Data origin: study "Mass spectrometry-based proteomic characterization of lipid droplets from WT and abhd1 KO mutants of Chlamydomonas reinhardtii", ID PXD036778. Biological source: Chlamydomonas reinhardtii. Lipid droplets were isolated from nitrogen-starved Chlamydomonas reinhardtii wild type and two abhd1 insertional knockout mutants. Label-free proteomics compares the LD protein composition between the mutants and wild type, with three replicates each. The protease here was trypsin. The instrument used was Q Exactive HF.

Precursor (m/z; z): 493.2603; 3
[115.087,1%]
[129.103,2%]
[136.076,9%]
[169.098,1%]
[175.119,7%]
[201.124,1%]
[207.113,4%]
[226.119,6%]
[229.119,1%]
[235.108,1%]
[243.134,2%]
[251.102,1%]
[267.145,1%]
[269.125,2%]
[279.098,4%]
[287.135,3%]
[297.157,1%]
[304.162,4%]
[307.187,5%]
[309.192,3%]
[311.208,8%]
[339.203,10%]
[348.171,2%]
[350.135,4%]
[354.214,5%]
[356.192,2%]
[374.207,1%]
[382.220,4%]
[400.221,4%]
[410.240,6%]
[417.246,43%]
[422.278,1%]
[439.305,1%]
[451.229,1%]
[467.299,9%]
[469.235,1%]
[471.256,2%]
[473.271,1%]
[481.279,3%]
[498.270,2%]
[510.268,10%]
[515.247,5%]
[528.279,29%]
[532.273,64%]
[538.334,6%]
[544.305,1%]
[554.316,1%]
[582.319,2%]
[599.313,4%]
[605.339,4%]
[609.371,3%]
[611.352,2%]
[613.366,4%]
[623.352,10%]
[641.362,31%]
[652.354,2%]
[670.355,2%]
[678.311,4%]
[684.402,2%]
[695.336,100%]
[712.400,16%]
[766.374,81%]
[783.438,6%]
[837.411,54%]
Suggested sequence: SSKPAGIAAYDLER
Confidence: 0.99
Chemical formula: C64H104N18O22; Monoisotopic mass: 1476.7573 Da; Mass error: +1.2 ppm; Share of listed intensity explained: 88%; Bond coverage: 11 of 13; Protein's organism: Chlamydomonas reinhardtii; Precursor neutral mass: 1476.759 Da; Order not fixed by the main ion series: K3-P4
Peak assignments: 136.076 is imm(Y), 169.098 is int(PA), 175.119 is y1, 201.124 is int(DL-CO), 207.113 is int(AY-CO), 226.119 is int(PAG), 229.119 is int(DL), 235.108 is int(AY), 243.134 is int(LE), 251.102 is int(YD-CO), 279.098 is int(YD), 287.135 is y2-NH3, 304.162 is y2, 339.203 is int(PAGI), 348.171 is y5++, 350.135 is int(AYD), 354.214 is int(KPAG), 400.221 is b4, 410.240 is int(PAGIA), 417.246 is y3, 471.256 is b5, 481.279 is int(PAGIAA), 510.268 is b6-H2O, 515.247 is y4-NH3, 528.279 is b6, 532.273 is y4, 613.366 is a7, 623.352 is b7-H2O, 641.362 is b7, 652.354 is y12++, 678.311 is y5-NH3, 684.402 is a8, 695.336 is y5, 712.400 is b8, 766.374 is y6, 783.438 is b9, 837.411 is y7